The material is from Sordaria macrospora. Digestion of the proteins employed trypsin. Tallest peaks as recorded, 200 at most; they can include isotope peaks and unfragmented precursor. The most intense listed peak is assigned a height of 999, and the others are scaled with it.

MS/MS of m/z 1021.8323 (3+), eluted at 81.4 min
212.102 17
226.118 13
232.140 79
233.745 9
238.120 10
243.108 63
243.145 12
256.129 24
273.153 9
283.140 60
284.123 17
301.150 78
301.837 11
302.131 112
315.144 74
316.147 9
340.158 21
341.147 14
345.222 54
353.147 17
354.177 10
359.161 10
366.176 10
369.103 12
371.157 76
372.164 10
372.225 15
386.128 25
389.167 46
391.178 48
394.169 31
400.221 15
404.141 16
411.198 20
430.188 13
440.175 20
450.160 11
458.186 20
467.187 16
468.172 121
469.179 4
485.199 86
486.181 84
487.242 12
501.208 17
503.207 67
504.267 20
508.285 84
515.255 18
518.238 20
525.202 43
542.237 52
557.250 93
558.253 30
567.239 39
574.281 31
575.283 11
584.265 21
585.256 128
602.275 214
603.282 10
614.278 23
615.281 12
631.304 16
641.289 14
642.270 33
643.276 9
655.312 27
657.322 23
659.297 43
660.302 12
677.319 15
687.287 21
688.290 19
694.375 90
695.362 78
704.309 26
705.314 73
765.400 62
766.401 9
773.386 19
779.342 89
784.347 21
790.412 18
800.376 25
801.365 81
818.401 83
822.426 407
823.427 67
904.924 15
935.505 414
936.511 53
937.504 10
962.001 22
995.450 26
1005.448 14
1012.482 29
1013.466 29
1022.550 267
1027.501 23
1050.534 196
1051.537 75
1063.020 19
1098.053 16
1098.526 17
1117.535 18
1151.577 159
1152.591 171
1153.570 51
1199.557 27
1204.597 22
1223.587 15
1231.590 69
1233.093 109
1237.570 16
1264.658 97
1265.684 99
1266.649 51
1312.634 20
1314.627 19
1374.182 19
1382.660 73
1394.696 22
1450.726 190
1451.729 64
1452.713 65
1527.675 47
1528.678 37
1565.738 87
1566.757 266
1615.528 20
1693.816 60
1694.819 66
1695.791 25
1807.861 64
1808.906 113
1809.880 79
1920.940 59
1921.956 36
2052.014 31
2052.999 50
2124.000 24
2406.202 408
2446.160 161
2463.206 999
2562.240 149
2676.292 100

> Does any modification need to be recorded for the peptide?
No, none.

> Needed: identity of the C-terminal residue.
Arginine (R)

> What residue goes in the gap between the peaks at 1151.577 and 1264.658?
A residue mass of 113.084, that of leucine or isoleucine (L/I), matches the observed gap of 113.081.

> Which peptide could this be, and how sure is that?
SDVSNVGPNAAMLNKDGELTDIGAWYLGR (high)

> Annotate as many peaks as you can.
y2 232.140
y3 345.222
y4 508.285
y6 765.400
y7 822.426
y8 935.505
y9 1050.534
y10 1151.577
y11 1264.658
y13 1450.726
y14 1565.738
y18 2052.014
y23 2+ 1231.590
b3 302.131
b4 389.167
b5 503.207
b6 602.275
b7 659.297
b3-H2O 284.123
b4-H2O 371.157
b5-H2O 485.199
b5-NH3 486.181
b6-H2O 584.265
b6-NH3 585.256
b7-H2O 641.289
b7-NH3 642.270
b11-NH3 995.450
a6 574.281
a7 631.304
internal PNA 283.140
internal VSN 301.150
internal GAW 315.144
internal GPNA 340.158
internal PNAA 354.177
internal KDGE 430.188
internal GAW iso1 316.147
b4-H2O iso1 372.164
a6 iso1 575.283
b6 iso1 603.282
b7-NH3 iso1 643.276
b7 iso1 660.302
y6 iso1 766.401
y7 iso1 823.427
y8 iso1 936.511
y9 iso1 1051.537
y10 iso1 1152.591
y13 iso1 1451.729

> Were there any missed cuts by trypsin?
1, namely after K15.